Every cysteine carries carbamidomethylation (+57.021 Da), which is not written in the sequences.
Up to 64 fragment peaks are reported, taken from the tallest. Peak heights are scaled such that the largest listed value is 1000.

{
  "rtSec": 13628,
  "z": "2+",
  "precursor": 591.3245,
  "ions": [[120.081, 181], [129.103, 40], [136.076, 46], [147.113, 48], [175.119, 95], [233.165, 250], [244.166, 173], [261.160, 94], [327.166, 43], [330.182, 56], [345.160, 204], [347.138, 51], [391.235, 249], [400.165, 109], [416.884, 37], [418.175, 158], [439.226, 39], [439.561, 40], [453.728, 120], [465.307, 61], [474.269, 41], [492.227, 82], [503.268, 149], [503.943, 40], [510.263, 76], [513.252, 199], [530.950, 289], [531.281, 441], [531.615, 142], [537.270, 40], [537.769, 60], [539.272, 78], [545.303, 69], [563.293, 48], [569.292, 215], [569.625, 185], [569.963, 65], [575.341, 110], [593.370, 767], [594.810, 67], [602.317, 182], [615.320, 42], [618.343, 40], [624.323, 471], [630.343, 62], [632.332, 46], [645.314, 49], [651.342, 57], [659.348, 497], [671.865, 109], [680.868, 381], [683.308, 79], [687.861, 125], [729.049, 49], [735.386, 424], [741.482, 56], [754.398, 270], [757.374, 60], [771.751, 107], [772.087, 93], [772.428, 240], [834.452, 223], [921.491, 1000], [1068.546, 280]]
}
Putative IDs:
  IFSVCALFPK (confidence 99%)
Precursor mass error: +2.5 ppm | Share of listed intensity explained: 32% | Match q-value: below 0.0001
Matched peaks: 921.491 -> y8, 735.386 -> y6, 233.165 -> a2, 391.235 -> y3, 834.452 -> y7, 345.160 -> CAL internal, 120.081 -> imm F, 244.166 -> y2, 418.175 -> SVCA internal, 261.160 -> b2, 492.227 -> CALF internal, 330.182 -> b3-H2O, 347.138 -> SVC internal, 147.113 -> y1, 129.103 -> y1-H2O

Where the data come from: Species in the dataset: Homo sapiens and Toxoplasma gondii RH. Sample conditions: strain: RH AP2XII-1 mAID / AP2XI-2 mAID; material: infected human foreskin fibroblast cells; genotype: AP2XII-1 and AP2XI-2 conditional double knockdown (auxin-inducible degron); treatment: indole-3-acetic acid (AP2 depletion); time: 48 h; medium: DMEM with 10% fetal bovine serum. Digestion of the proteins employed trypsin. Tandem mass spectra were obtained on Q Exactive HF.